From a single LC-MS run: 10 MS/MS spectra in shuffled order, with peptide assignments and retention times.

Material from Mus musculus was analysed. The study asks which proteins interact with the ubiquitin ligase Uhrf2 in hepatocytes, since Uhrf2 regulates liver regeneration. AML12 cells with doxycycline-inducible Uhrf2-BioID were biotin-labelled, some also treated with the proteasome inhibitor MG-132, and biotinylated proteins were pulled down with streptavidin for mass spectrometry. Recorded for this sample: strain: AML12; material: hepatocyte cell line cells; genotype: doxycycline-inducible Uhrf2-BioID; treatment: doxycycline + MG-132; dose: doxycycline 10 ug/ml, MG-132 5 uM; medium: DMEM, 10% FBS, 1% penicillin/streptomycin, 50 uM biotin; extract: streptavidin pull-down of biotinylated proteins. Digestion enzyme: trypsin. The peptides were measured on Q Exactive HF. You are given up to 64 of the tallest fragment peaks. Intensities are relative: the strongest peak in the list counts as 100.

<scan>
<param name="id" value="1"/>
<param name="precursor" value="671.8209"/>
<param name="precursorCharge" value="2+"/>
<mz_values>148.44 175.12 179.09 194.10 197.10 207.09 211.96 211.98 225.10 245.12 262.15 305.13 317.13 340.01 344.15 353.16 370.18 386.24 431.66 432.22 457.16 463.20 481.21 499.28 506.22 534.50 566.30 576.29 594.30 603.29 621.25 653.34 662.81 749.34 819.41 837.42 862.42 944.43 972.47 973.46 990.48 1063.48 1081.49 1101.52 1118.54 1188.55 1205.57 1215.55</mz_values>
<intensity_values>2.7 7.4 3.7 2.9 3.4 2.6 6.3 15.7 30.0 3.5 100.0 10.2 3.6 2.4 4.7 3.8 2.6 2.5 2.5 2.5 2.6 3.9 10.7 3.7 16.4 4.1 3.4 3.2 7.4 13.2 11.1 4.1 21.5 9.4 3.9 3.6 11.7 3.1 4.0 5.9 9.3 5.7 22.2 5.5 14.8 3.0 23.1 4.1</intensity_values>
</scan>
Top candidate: HSQQLKDEDSR
Probability: 0.99
Could also be: none
Identified fragments:
175.12: y(1)+
262.15: y(2)+
506.22: y(4)+
621.25: y(5)+
749.34: y(6)+
862.42: y(7)+
990.48: y(8)+
1118.54: y(9)+
1205.57: y(10)+
603.29: y(10)++
225.10: b(2)+
353.16: b(3)+
481.21: b(4)+
594.30: b(5)+
837.42: b(7)+
1081.49: b(9)+
245.12: y(2)-NH3+
972.47: y(8)-H2O+
973.46: y(8)-NH3+
1101.52: y(9)-NH3+
1188.55: y(10)-NH3+
207.09: b(2)-H2O+
463.20: b(4)-H2O+
576.29: b(5)-H2O+
819.41: b(7)-H2O+
1063.48: b(9)-H2O+
197.10: a(2)+
566.30: a(5)+
662.81: parent-H2O++
344.15: int(SQQ)
Recorded at 16.7 min

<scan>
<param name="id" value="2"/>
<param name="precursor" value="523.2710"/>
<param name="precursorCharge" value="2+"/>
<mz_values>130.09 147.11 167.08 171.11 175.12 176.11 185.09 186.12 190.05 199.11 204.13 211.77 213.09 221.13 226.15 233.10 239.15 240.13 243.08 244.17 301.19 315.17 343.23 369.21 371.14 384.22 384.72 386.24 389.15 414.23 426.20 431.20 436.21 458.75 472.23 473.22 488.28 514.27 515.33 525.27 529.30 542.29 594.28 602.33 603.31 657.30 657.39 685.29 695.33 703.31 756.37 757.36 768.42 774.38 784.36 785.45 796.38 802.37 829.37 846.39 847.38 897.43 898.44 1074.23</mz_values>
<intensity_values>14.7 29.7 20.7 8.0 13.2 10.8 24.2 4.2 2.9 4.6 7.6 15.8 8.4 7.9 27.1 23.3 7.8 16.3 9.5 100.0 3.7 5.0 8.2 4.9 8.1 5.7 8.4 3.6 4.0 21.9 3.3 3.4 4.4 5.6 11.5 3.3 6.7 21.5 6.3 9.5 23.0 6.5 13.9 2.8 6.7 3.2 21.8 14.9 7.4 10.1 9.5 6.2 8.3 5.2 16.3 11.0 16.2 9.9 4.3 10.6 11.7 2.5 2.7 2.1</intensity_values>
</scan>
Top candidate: EMQKGEVPK
Probability: 0.99
Could also be: none
Identified fragments:
147.11: y(1)+
244.17: y(2)+
343.23: y(3)+
529.30: y(5)+
657.39: y(6)+
785.45: y(7)+
458.75: y(8)++
389.15: b(3)+
703.31: b(6)+
802.37: b(7)+
130.09: y(1)-NH3+
226.15: y(2)-H2O+
768.42: y(7)-NH3+
384.22: y(7)-H2O++
384.72: y(7)-NH3++
243.08: b(2)-H2O+
371.14: b(3)-H2O+
685.29: b(6)-H2O+
784.36: b(7)-H2O+
233.10: a(2)+
774.38: a(7)+
514.27: parent-H2O++
186.12: int(KG)
315.17: int(KGE)
414.23: int(KGEV)
Recorded at 18.9 min

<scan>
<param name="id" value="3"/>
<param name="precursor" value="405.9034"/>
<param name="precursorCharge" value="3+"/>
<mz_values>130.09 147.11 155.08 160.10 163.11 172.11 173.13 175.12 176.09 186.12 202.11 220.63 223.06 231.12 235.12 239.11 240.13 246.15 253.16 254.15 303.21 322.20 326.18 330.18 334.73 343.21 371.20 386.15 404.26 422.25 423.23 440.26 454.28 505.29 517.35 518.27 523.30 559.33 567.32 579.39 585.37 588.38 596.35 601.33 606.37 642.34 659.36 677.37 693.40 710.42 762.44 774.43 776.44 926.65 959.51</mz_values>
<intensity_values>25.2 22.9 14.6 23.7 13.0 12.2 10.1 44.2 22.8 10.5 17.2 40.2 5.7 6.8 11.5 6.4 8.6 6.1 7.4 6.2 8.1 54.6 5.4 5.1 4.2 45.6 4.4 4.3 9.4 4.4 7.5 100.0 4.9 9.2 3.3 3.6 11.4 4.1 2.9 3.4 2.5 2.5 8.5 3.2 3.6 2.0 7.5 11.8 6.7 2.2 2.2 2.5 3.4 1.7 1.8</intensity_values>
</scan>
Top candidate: GKHTVPGVPPAR
Probability: 0.99
Could also be: none
Identified fragments:
175.12: y(1)+
246.15: y(2)+
343.21: y(3)+
172.11: y(3)++
440.26: y(4)+
220.63: y(4)++
596.35: y(6)+
693.40: y(7)+
186.12: b(2)+
523.30: b(5)+
677.37: b(7)+
776.44: b(8)+
326.18: y(3)-NH3+
422.25: y(4)-H2O+
423.23: y(4)-NH3+
505.29: b(5)-H2O+
659.36: b(7)-H2O+
330.18: b(7)-H2O++
155.08: int(PG)
239.11: int(HT)
254.15: int(VPG)
Recorded at 74.5 min

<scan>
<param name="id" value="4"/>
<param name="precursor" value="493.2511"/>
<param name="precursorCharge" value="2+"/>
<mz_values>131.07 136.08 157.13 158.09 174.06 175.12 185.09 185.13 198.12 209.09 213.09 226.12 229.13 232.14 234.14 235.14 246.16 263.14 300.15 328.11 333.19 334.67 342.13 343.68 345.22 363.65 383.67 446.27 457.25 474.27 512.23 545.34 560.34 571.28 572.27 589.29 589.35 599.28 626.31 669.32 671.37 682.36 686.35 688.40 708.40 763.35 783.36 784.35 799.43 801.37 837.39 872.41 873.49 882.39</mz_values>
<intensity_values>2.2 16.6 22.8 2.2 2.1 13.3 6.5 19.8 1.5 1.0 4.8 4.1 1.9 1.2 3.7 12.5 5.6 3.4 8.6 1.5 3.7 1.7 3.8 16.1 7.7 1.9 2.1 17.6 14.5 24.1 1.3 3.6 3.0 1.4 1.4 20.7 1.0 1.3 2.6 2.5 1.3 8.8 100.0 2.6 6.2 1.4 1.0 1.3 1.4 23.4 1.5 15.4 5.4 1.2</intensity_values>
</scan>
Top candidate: LADPDEVAR
Probability: 0.99
Could also be: none
Identified fragments:
175.12: y(1)+
246.16: y(2)+
345.22: y(3)+
474.27: y(4)+
589.29: y(5)+
686.35: y(6)+
343.68: y(6)++
801.37: y(7)+
872.41: y(8)+
185.13: b(2)+
300.15: b(3)+
512.23: b(5)+
158.09: y(1)-NH3+
229.13: y(2)-NH3+
571.28: y(5)-H2O+
572.27: y(5)-NH3+
669.32: y(6)-NH3+
334.67: y(6)-H2O++
783.36: y(7)-H2O+
784.35: y(7)-NH3+
157.13: a(2)+
185.09: int(DP-CO)
213.09: int(DP)
328.11: int(DPD)
342.13: int(PDE)
Recorded at 30.1 min

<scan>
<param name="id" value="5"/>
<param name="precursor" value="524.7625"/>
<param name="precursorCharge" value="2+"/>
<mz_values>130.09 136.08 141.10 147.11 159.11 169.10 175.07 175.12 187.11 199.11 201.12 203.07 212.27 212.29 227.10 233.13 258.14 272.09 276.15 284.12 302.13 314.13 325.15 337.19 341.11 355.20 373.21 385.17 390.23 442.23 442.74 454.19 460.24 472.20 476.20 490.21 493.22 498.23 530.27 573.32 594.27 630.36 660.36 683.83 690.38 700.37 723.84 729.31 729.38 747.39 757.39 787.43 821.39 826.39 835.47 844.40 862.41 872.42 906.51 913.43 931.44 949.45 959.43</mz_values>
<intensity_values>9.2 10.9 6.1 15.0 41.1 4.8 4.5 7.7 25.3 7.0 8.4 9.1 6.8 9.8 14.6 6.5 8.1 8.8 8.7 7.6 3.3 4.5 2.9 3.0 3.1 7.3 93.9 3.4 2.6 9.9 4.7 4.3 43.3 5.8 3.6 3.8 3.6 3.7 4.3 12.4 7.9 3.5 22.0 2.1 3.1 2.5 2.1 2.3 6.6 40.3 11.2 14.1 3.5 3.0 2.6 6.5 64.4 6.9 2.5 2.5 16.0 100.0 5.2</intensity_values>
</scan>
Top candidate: VSDSSLSPEK
Probability: 0.99
Could also be: none
Identified fragments:
147.11: y(1)+
276.15: y(2)+
373.21: y(3)+
460.24: y(4)+
573.32: y(5)+
660.36: y(6)+
747.39: y(7)+
862.41: y(8)+
949.45: y(9)+
187.11: b(2)+
302.13: b(3)+
476.20: b(5)+
130.09: y(1)-NH3+
258.14: y(2)-H2O+
355.20: y(3)-H2O+
442.23: y(4)-H2O+
729.38: y(7)-H2O+
844.40: y(8)-H2O+
931.44: y(9)-H2O+
169.10: b(2)-H2O+
284.12: b(3)-H2O+
159.11: a(2)+
175.07: int(SS)
199.11: int(PE-CO)
201.12: int(SL)
203.07: int(SD)
227.10: int(PE)
314.13: int(SPE)
Recorded at 24.8 min

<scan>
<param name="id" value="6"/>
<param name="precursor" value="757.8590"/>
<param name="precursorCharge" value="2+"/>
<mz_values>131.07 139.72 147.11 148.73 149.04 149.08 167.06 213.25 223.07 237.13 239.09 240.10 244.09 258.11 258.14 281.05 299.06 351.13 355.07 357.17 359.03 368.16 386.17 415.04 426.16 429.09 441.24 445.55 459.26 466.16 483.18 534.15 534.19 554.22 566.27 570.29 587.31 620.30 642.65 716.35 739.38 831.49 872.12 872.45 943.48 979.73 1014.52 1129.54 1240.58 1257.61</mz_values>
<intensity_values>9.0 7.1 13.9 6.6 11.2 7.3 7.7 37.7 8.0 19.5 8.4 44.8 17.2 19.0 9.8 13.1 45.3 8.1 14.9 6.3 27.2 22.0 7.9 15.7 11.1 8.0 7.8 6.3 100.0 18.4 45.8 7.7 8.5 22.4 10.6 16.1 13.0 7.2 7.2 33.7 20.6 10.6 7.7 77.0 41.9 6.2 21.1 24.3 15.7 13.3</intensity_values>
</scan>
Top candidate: EQQDAAGVEQPSQK
Probability: 0.99
Could also be: none
Identified fragments:
147.11: y(1)+
459.26: y(4)+
587.31: y(5)+
716.35: y(6)+
872.45: y(8)+
943.48: y(9)+
1014.52: y(10)+
1129.54: y(11)+
1257.61: y(12)+
258.11: b(2)+
386.17: b(3)+
258.14: y(2)-NH3+
441.24: y(4)-H2O+
570.29: y(5)-NH3+
1240.58: y(12)-NH3+
620.30: y(12)-H2O++
240.10: b(2)-H2O+
368.16: b(3)-H2O+
483.18: b(4)-H2O+
554.22: b(5)-H2O+
244.09: int(QD)
357.17: int(VEQ)
Recorded at 19.6 min

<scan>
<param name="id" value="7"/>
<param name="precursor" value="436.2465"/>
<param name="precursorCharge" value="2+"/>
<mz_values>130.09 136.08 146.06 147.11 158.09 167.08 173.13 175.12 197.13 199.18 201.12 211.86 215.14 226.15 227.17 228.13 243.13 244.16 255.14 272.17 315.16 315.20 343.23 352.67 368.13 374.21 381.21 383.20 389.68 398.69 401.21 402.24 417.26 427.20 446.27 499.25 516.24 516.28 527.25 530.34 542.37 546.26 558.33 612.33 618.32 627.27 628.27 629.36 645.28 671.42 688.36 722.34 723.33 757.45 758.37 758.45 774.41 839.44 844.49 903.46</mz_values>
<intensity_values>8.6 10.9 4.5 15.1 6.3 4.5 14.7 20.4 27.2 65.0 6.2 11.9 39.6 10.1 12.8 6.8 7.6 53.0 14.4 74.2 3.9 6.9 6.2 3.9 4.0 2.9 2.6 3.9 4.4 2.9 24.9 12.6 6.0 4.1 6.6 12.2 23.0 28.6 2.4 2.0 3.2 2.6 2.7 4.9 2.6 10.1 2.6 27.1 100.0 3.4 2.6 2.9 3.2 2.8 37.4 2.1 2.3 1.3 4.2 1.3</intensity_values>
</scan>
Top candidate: EILNSAPK
Probability: 0.99
Could also be: none
Identified fragments:
147.11: y(1)+
244.16: y(2)+
315.20: y(3)+
402.24: y(4)+
516.28: y(5)+
629.36: y(6)+
243.13: b(2)+
130.09: y(1)-NH3+
226.15: y(2)-H2O+
499.25: y(5)-NH3+
612.33: y(6)-NH3+
215.14: a(2)+
315.16: int(LNS)
Probably co-isolated: LLEDEPR/2 at m/z 436.23, with y(1)+ 175.12, b(2)+ 227.17, y(2)+ 272.17, y(3)+ 401.21, y(4)+ 516.24, y(5)+ 645.28, y(6)+ 758.37
Recorded at 29.8 min

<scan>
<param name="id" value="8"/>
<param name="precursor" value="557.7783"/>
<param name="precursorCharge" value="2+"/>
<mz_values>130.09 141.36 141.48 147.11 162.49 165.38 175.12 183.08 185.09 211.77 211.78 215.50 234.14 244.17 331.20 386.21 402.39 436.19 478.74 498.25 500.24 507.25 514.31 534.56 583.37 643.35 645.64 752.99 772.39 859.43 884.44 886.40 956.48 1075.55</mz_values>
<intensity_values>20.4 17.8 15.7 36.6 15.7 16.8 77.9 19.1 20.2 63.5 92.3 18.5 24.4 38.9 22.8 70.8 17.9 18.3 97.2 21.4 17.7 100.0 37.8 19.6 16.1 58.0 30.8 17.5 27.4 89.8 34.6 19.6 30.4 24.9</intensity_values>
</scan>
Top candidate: TGPSEEKPNR
Probability: 0.99
Could also be: none
Identified fragments:
175.12: y(1)+
386.21: y(3)+
514.31: y(4)+
643.35: y(5)+
772.39: y(6)+
859.43: y(7)+
956.48: y(8)+
478.74: y(8)++
507.25: y(9)++
498.25: y(9)-H2O++
185.09: int(PS)
Recorded at 15.8 min

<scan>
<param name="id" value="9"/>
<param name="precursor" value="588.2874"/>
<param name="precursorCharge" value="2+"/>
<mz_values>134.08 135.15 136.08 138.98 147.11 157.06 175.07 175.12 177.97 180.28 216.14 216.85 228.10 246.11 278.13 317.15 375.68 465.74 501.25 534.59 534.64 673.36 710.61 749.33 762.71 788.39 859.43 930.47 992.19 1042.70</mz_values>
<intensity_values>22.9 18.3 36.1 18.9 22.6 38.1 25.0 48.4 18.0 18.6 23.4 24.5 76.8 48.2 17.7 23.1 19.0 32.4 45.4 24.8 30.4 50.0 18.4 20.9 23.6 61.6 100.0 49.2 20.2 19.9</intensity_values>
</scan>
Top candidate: SSAAADSERGPK
Probability: 0.99
Could also be: none
Identified fragments:
147.11: y(1)+
673.36: y(6)+
788.39: y(7)+
859.43: y(8)+
930.47: y(9)+
465.74: y(9)++
501.25: y(10)++
175.07: b(2)+
246.11: b(3)+
317.15: b(4)+
157.06: b(2)-H2O+
228.10: b(3)-H2O+
Recorded at 15.7 min

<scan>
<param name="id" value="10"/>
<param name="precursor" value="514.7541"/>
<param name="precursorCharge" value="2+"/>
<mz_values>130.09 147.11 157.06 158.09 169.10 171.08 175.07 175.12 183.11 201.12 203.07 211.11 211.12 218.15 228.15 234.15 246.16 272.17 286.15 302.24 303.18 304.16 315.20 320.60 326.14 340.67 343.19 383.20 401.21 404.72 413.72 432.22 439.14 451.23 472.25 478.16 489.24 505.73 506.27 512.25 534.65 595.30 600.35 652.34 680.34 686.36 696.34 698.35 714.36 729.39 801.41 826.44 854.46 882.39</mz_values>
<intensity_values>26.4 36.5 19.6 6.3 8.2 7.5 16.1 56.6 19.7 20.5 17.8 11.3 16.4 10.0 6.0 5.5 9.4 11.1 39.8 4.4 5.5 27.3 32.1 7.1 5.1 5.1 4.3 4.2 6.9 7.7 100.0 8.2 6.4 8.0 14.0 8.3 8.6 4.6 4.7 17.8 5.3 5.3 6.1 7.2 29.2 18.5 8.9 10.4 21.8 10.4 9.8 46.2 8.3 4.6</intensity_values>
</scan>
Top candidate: SDPEREPAK
Probability: 0.99
Could also be: none
Identified fragments:
147.11: y(1)+
218.15: y(2)+
315.20: y(3)+
600.35: y(5)+
729.39: y(6)+
826.44: y(7)+
413.72: y(7)++
203.07: b(2)+
882.39: b(8)+
130.09: y(1)-NH3+
201.12: y(2)-NH3+
404.72: y(7)-H2O++
175.07: a(2)+
169.10: int(PA)
286.15: int(ER)
383.20: int(PER)
512.25: int(PERE)
680.34: int(PEREPA)
Recorded at 15.4 min